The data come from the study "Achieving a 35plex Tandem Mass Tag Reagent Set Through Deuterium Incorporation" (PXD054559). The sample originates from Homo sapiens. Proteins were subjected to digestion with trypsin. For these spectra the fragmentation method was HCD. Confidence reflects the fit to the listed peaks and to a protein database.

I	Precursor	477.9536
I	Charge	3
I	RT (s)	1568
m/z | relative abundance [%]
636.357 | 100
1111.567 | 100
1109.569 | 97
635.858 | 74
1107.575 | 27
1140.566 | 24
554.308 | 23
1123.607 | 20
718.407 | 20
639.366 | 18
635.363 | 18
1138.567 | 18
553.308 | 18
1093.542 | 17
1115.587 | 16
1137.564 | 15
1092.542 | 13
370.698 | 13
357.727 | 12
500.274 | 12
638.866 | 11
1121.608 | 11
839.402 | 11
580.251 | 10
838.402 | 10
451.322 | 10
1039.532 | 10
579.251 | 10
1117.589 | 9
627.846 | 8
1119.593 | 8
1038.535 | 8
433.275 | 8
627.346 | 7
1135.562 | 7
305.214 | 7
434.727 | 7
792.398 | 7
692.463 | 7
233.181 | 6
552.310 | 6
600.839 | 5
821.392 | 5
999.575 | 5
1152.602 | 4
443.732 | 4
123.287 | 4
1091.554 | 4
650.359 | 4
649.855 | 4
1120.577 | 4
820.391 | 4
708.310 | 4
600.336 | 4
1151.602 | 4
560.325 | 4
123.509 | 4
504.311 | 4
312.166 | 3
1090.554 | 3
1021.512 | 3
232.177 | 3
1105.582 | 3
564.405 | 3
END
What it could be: {"[+304.2071]-QAVDQIK[+304.2071] and a sodium ion in place of a proton (+21.982 Da), position not fixed by the fragments": 0.40}
Explained peaks: 305.214 whole tag, 433.275 b1, 451.322 y1, 504.311 b2, 564.405 y2, 692.463 y3, 999.575 y6